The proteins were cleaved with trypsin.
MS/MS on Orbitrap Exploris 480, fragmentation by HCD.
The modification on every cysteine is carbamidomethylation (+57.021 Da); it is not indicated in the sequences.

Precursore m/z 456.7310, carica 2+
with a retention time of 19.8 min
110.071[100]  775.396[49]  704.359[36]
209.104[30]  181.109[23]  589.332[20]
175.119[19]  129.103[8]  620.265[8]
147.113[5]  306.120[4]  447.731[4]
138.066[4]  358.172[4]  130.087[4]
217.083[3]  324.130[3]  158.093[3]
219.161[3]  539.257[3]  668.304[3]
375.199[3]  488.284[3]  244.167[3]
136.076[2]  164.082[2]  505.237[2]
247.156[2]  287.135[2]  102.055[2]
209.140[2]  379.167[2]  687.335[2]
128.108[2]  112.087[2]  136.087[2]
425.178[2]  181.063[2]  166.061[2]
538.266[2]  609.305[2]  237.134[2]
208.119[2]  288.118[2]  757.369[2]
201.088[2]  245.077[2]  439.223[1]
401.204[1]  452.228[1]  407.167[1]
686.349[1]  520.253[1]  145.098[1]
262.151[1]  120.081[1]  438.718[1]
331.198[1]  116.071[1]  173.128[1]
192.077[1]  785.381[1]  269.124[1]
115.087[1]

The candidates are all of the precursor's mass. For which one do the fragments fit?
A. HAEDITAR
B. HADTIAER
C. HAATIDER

HADTIAER, option B.

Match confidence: 99%
Fragment matches:
E immonium 102.055
H immonium 110.071
R-NH3 immonium 112.087
y1-NH3 158.093
y1 175.119
a2 181.109
internal AE 201.088
b2 209.104
internal DT 217.083
y2-NH3 287.135
internal ADT 288.118
b3-H2O 306.120
b3 324.130
y3-NH3 358.172
y3 375.199
internal ADTI 401.204
b4-H2O 407.167
b4 425.178
precursor-H2O 2+ 447.731
y4 488.284
b5-H2O 520.253
b5 538.266
y5 589.332
b6 609.305
y6-H2O 686.349
y6-NH3 687.335
y6 704.359
y7 775.396